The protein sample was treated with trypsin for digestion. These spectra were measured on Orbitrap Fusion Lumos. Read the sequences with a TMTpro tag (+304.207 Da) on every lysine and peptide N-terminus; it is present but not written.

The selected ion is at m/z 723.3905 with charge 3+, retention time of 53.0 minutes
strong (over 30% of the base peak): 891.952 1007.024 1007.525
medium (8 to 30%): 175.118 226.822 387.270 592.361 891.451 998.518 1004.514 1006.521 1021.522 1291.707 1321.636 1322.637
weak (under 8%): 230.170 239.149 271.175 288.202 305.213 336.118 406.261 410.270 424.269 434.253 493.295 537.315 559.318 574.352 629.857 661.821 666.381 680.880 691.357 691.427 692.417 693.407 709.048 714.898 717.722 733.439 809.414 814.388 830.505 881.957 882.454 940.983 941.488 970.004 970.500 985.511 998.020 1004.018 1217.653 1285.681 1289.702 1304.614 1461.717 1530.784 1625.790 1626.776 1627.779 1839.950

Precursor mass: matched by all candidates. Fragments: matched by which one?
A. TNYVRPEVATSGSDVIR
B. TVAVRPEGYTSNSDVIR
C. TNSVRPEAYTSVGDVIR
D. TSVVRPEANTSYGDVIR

Best fit: D

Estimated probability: 99%
Peak identities: 175.118 [y1], 271.175 [y2-NH3], 288.202 [y2], 305.213 [whole tag], 336.118 [internal-YGD], 387.270 [y3], 406.261 [b1], 424.269 [b5^2+], 493.295 [b2], 537.315 [b7^2+], 559.318 [y5], 574.352 [b3-H2O], 592.361 [b3], 629.857 [b9^2+], 691.427 [b4], 717.722 [precursor-NH3^3+], 809.414 [y7], 830.505 [b5-NH3], 881.957 [y16^2+], 882.454 [b14-H2O^2+], 891.451 [b14^2+], 891.952 [b14^2+ iso1], 940.983 [b15^2+], 941.488 [b15^2+ iso1], 1304.614 [y12-NH3], 1321.636 [y12], 1322.637 [y12 iso1]